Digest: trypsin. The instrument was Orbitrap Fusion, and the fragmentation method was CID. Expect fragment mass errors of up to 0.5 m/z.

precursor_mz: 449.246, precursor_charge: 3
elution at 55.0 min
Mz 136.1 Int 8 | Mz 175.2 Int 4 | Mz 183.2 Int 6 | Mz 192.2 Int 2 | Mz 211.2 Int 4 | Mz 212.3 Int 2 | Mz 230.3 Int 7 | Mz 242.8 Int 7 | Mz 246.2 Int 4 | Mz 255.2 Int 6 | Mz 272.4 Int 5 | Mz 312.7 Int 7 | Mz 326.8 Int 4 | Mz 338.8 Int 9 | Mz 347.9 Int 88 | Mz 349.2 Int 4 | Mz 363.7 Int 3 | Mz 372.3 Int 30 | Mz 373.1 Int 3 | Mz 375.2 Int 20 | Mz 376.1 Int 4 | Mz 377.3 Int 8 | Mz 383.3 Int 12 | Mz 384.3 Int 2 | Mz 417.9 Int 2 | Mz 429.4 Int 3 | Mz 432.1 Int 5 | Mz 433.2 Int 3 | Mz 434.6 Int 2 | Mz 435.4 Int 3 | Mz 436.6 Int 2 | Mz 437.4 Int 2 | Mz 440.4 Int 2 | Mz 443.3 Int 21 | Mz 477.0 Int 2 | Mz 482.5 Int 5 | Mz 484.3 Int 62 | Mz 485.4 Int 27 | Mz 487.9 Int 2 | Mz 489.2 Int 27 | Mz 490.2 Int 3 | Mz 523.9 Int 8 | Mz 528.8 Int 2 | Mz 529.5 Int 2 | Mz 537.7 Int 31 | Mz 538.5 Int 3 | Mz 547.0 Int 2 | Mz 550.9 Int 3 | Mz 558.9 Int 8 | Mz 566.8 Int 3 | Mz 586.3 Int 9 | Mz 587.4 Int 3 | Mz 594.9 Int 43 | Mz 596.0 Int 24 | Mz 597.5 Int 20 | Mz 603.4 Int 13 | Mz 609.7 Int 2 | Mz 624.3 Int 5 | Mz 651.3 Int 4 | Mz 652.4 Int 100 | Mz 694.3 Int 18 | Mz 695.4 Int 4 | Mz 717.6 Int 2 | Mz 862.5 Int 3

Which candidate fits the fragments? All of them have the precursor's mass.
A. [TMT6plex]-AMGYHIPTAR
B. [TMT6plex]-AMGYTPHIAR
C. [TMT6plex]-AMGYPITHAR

Choice C, [TMT6plex]-AMGYPITHAR.

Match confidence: 99%
Fragment annotation: 175.2: y(1) | 246.2: y(2) | 383.3: y(3) | 484.3: y(4) | 597.5: y(5) | 694.3: y(6) | 347.9: y(6)^2+ | 429.4: y(7)^2+ | 489.2: b(3) | 652.4: b(4) | 375.2: b(5)^2+ | 862.5: b(6) | 550.9: b(8)^2+ | 586.3: b(9)^2+ | 338.8: y(6)-H2O^2+ | 443.3: p-H2O^3+ | 136.1: Imm-Y | 384.3: y(3) 13C | 485.4: y(4) 13C | 490.2: b(3) 13C | 695.4: y(6) 13C